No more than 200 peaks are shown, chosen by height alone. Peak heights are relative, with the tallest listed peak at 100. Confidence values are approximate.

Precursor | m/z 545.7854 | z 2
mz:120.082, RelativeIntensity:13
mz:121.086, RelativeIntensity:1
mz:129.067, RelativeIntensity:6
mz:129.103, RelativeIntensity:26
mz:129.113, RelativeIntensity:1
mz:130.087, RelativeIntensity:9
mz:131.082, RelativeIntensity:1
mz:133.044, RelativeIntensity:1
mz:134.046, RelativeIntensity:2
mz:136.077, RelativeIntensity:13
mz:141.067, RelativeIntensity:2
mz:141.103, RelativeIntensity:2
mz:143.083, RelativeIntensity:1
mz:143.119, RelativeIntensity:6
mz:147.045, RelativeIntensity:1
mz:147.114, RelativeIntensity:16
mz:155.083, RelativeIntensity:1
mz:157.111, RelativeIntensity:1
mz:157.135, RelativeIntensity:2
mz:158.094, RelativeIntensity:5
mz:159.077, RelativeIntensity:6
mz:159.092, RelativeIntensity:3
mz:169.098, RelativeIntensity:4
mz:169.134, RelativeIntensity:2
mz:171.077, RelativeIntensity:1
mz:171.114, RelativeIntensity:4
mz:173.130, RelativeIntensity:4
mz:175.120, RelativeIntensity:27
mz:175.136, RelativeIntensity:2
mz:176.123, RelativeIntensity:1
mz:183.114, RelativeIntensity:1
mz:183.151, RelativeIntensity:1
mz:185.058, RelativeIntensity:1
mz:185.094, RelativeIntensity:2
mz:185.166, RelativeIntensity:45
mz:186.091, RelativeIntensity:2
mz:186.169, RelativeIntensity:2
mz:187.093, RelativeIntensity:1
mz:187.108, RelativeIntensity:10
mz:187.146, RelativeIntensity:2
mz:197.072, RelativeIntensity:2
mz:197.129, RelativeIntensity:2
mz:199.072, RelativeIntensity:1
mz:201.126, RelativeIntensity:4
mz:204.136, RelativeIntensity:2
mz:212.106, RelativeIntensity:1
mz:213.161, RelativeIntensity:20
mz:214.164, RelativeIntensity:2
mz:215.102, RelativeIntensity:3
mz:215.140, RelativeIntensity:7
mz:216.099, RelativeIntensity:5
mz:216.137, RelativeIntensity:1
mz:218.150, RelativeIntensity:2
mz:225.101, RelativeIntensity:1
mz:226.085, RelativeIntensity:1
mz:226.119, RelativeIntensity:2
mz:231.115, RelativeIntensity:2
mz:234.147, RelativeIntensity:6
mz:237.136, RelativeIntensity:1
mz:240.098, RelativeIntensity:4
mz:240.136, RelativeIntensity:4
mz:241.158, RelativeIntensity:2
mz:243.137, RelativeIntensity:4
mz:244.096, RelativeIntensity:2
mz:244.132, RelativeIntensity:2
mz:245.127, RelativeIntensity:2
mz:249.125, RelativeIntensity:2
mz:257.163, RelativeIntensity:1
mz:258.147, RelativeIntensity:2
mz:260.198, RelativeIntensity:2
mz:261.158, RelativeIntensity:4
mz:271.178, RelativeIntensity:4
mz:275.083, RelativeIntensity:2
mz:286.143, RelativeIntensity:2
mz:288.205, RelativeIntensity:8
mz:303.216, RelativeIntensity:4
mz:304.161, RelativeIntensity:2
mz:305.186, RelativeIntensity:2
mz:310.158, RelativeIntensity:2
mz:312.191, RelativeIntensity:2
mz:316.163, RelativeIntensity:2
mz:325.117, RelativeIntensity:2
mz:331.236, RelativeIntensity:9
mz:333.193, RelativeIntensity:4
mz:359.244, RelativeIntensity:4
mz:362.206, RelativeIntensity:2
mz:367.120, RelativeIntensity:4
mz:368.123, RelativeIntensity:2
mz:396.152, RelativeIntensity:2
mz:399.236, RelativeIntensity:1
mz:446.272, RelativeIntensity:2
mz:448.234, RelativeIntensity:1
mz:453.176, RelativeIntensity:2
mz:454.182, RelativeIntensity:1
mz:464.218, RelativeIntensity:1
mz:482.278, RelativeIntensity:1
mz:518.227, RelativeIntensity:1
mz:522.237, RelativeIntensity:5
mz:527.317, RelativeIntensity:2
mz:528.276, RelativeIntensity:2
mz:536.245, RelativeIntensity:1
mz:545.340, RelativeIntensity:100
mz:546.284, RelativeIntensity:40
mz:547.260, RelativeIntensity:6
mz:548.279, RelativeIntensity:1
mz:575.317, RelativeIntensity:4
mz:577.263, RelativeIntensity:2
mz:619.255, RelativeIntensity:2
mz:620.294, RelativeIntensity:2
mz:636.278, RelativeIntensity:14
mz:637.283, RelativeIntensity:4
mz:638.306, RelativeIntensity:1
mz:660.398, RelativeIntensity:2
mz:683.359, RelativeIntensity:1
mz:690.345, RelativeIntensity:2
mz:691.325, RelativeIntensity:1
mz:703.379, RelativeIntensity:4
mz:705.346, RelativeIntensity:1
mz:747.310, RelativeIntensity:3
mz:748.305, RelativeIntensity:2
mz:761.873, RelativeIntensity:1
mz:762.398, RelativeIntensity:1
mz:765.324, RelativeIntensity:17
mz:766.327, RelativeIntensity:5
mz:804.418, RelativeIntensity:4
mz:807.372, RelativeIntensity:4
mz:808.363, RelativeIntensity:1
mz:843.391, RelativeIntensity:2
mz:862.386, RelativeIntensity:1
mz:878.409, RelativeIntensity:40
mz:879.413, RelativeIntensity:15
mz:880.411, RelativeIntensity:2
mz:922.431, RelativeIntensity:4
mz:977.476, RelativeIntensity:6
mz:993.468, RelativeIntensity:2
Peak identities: 147.114 y1 | 261.158 y2 | 362.206 y3 | 522.237 y4 | 636.278 y5 | 765.324 y6 | 878.409 y7 | 977.476 y8 | 213.161 b2 | 129.103 y1-H2O | 130.087 y1-NH3 | 244.132 y2-NH3 | 619.255 y5-NH3 | 747.310 y6-H2O | 185.166 a2 | 133.044 Imm-C(cam) | 186.169 a2 iso1 | 214.164 b2 iso1 | 637.283 y5 iso1 | 766.327 y6 iso1 | 879.413 y7 iso1 | 880.411 y7 iso2
Possible sequences:
- LVLENC(cam)TNK, probability 99%
Modifications: carbamidomethylation on C6
Calculated monoisotopic mass: 1089.5488 Da
Precursor mass error: +6.8 ppm
Matched intensity: 34%
Backbone bonds with an ion: 8 of 8
Observed mass: 1089.556 Da
Order not shown by the fragments: none

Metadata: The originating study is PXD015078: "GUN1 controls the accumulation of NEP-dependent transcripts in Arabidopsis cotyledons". Sample source (organism): Arabidopsis thaliana. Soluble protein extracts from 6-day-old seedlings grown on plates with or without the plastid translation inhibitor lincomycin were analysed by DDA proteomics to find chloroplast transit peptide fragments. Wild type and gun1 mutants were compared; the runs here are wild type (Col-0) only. Recorded for this sample: strain: Col-0; genotype: wild type; material: seedlings (cotyledons); treatment: lincomycin; time: 6 days after sowing; extract: soluble protein fraction. Protease used: trypsin. The spectra were recorded on Q Exactive.